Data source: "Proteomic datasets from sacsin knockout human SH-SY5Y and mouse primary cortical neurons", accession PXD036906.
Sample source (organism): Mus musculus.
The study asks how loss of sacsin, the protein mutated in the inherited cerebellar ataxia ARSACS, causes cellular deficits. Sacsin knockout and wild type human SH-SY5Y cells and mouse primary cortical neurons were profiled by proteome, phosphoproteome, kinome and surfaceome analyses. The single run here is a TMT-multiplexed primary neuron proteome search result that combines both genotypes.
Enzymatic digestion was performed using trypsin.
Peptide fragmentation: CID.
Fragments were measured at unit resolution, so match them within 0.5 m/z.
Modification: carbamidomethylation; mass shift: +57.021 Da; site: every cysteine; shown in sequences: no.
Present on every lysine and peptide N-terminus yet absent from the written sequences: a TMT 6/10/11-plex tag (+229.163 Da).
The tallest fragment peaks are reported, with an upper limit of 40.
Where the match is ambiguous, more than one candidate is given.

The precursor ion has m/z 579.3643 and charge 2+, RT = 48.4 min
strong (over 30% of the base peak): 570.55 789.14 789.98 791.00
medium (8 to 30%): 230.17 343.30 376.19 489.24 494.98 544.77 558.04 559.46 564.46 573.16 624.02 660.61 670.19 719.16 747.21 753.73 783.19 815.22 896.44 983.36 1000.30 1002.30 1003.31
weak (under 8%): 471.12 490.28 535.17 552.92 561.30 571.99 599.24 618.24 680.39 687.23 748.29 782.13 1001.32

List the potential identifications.
* LQQALLSR	confident, 99%

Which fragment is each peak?
y6: 687.23
y7: 815.22
b1: 343.30
b3: 599.24
b4: 670.19
b5: 783.19
b6: 896.44
b7: 983.36
prec-H2O^2: 570.55

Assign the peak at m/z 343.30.
The annotation at m/z 343.30 is b1, which stands for the first residue (L), charge 1+.

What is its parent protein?
BRISC complex subunit Abraxas 2 (Abraxas2, Q3TCJ1), residues 261 to 268.

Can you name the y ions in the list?
y6 and y7.

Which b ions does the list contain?
b1, b3, b4, b5, b6 and b7.